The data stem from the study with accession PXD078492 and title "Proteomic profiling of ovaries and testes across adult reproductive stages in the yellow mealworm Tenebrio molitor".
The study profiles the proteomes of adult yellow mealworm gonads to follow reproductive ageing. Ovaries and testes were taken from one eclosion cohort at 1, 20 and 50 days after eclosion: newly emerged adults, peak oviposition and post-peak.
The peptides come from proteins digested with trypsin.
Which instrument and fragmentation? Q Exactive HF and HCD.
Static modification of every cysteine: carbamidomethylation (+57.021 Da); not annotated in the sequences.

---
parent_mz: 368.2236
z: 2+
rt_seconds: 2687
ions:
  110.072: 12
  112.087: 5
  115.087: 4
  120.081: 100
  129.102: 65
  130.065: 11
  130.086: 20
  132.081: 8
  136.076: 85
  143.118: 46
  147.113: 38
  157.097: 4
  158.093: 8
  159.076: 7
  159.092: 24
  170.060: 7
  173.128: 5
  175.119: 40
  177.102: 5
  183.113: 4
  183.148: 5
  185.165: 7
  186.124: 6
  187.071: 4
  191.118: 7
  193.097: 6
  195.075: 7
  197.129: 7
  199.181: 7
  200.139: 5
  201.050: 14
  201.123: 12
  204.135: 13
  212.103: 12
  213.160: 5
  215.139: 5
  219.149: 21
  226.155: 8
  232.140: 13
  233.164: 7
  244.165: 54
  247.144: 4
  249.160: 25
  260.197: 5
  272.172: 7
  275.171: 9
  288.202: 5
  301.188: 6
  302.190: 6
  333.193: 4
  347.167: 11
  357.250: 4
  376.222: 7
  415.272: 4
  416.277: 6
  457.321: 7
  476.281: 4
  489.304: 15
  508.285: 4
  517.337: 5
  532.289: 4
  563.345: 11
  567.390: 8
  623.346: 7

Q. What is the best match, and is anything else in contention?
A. FVLTAGK
Confidence: 99%

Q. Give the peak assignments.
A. 120.081 [imm. F], 129.102 [y1-H2O], 130.086 [y1-NH3], 147.113 [y1], 186.124 [y2-H2O], 204.135 [y2], 219.149 [a2], 247.144 [b2], 275.171 [y3], 376.222 [y4], 489.304 [y5]